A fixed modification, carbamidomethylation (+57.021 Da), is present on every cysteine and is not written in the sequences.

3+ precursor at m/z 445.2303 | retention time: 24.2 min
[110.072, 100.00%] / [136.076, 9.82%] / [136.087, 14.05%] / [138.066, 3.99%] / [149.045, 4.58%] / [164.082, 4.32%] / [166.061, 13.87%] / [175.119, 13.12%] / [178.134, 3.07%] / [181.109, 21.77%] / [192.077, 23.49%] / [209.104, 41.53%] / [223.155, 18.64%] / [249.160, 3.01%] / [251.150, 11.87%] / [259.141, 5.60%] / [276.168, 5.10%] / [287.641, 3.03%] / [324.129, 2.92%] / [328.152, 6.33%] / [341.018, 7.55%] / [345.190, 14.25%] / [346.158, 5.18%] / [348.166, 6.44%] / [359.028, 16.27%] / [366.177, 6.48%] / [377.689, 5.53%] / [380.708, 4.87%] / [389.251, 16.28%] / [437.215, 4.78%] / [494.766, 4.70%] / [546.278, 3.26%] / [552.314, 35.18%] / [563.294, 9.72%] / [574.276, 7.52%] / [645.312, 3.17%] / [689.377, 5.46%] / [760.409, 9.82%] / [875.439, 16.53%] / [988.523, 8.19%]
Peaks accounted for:
110.072  imm H
209.104  b2
552.314  y4
181.109  a2
223.155  internal HL-CO
875.439  y7
389.251  y3
345.190  y5(2+)
175.119  y1
251.150  internal HL
136.076  imm Y
760.409  y6
563.294  y9(2+)
988.523  y8
574.276  b5
366.177  internal HLD
328.152  b3-H2O
259.141  y2-NH3
689.377  y5
346.158  b3
276.168  y2
380.708  y6(2+)
437.215  internal HLDA
494.766  y8(2+)
546.278  a5
645.312  b6
287.641  b5(2+)
324.129  internal DAH
Candidates:
1) AHHLDAHYITR | confident, 99%
Mods: none
Error: +0.3 ppm
Bond coverage: 9 of 10
Precursor neutral mass: 1332.669 Da

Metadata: Proteolytic enzyme: trypsin. Acquired on Q Exactive HF with HCD.